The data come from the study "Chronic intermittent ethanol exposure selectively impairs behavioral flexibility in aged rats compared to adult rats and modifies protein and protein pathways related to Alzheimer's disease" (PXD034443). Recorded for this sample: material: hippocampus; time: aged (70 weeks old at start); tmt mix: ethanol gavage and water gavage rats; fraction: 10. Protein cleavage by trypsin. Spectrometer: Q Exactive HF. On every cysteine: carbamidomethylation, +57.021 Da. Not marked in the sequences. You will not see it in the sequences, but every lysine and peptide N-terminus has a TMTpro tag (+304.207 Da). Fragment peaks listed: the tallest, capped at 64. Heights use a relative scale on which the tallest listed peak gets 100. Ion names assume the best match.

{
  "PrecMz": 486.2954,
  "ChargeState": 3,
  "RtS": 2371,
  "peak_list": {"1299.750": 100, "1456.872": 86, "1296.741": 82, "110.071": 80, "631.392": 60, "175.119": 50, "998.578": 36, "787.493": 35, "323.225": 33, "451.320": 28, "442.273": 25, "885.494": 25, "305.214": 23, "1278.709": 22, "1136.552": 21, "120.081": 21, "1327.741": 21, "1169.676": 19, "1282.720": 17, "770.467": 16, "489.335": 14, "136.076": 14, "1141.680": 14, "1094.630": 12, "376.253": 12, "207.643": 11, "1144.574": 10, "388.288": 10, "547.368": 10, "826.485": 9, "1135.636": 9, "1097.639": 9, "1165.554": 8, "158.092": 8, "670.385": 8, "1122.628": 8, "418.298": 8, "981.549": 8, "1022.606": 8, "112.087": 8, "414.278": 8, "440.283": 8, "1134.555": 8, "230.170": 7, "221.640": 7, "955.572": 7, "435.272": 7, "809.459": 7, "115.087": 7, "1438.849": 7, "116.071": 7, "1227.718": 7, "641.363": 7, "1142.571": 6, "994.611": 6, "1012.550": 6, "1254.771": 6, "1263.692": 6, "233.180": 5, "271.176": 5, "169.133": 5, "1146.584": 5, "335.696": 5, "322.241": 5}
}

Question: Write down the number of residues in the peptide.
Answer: Peptide length = 9 residues.

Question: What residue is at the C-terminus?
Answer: R (arginine).

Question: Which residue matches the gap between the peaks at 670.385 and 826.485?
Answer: The spacing comes out at 156.100. That corresponds to arginine (R), residue mass 156.101.

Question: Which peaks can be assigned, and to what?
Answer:
* 1456.872 = p
* 110.071 = H immonium
* 631.392 = y5
* 175.119 = y1
* 998.578 = y8-NH3
* 787.493 = y6
* 442.273 = b1
* 885.494 = y7-NH3
* 305.214 = cleaved tag
* 120.081 = F immonium
* 1169.676 = b7
* 770.467 = y6-NH3
* 1141.680 = a7
* 826.485 = b4
* 158.092 = y1-NH3
* 670.385 = b3
* 1022.606 = b6
* 112.087 = R-NH3 immonium
* 414.278 = a1
* 221.640 = b1^2
* 435.272 = y3
* 809.459 = b4-NH3
* 994.611 = a6
* 271.176 = y2-NH3
* 335.696 = b3^2

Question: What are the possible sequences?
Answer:
1. HLDRPVFLR - 0.99

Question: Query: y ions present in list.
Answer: y1, y3, y5 and y6.

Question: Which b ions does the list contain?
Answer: b1, b3, b4, b6 and b7.

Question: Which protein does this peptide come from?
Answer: Parafibromin (Cdc73, Q4V8C8), residues 505 to 513.

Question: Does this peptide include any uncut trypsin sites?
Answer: Count: 0.